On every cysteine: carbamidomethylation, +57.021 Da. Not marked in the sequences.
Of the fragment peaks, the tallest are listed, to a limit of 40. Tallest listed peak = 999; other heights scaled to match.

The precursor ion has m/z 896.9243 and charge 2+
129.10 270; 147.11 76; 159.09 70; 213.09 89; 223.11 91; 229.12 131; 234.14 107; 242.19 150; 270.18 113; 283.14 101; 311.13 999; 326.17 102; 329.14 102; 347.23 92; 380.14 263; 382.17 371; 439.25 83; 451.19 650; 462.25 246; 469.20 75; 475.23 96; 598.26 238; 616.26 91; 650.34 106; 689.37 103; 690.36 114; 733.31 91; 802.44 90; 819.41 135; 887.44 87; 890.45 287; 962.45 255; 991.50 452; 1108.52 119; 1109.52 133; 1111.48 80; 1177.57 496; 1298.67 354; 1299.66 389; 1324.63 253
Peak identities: 147.11 y1 | 234.14 y2 | 347.23 y3 | 462.25 y4 | 690.36 y6 | 819.41 y7 | 890.45 y8 | 991.50 y9 | 1177.57 y10 | 1324.63 y11 | 311.13 b3 | 382.17 b4 | 469.20 b5 | 616.26 b6 | 129.10 y1-18 | 451.19 b5-18 | 598.26 b6-18 | 283.14 a3 | 229.12 internal EV | 159.09 imm(W)
Best candidate: [Gln->pyro-Glu]-QAQASFWTAEEVDLSK, 99%
PTMs: cyclisation to pyroglutamate on the N-terminus | Calculated mass: 1791.8315 Da | Precursor mass error: +1.4 ppm | Intensity explained: 64% | Organism: Homo sapiens

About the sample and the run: organism=Homo sapiens. Sample conditions: run type: fraction series; strain: Hep3B; material: cells; health: hepatocellular carcinoma; method: Q Exactive, data-dependent LC-MS/MS; fraction: fraction 3. MS2 fragmentation method: HCD.